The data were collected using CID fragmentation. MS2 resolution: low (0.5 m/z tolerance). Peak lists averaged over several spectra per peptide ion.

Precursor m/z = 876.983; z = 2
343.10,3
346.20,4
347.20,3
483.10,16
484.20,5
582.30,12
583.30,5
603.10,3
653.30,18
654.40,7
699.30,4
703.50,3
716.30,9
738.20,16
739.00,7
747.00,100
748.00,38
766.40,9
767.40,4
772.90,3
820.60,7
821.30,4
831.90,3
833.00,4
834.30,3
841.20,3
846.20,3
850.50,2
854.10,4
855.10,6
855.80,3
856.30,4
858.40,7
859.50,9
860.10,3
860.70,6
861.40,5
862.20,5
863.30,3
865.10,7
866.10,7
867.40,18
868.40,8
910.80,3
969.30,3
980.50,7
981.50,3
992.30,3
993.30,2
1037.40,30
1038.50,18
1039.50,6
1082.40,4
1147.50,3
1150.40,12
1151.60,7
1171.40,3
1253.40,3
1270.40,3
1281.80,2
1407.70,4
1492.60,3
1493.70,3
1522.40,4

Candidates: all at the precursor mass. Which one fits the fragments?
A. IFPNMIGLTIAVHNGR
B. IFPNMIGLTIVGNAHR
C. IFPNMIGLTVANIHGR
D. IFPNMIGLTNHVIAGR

It is A, IFPNMIGLTIAVHNGR. How many b and y ions match? 18 for A, 12 for B, 11 for C and 11 for D.

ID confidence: secure
Assigned peaks: y3 at 346.20, y4 at 483.10, y5 at 582.30, y6 at 653.30, y7 at 766.40, y8 at 867.40, y9 at 980.50, y10 at 1037.40, y11 at 1150.40, y14²⁺ at 747.00, b5 at 603.10, b6 at 716.30, b13 at 1407.70, b6-NH3 at 699.30, a8 at 858.40, y4 13C at 484.20, y5 13C at 583.30, y6 13C at 654.40, y7 13C at 767.40, y9 13C at 981.50, y10 13C at 1038.50, y11 13C at 1151.60